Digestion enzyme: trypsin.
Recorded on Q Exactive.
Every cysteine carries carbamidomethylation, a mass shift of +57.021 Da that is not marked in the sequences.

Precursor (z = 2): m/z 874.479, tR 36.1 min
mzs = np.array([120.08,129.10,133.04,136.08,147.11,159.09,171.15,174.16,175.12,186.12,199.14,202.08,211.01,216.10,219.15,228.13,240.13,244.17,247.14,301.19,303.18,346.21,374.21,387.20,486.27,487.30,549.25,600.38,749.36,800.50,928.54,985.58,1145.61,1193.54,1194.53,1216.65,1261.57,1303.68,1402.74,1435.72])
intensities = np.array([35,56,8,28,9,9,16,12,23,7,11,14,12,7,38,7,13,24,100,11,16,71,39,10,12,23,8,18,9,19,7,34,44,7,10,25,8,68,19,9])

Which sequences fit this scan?
FVVVSACGQSLLLAQR
Assignment confidence: 99%
Alternative assignments: n/a

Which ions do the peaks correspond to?
175.12 y1+, 303.18 y2+, 374.21 y3+, 487.30 y4+, 600.38 y5+, 800.50 y7+, 985.58 y9+, 1145.61 y10+, 1216.65 y11+, 1303.68 y12+, 1402.74 y13+, 247.14 b2+, 346.21 b3+, 219.15 a2+, 171.15 internal VV-CO, 199.14 internal VV, 216.10 internal QS, 120.08 F immonium, 133.04 C(cam) immonium

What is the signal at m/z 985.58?
The m/z 985.58 peak is y9+, meaning the last 9 residues (GQSLLLAQR), charge 1+.

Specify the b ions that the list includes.
b2 and b3.

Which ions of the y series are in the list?
y1, y2, y3, y4, y5, y7, y9, y10, y11, y12 and y13.

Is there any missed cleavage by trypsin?
None present.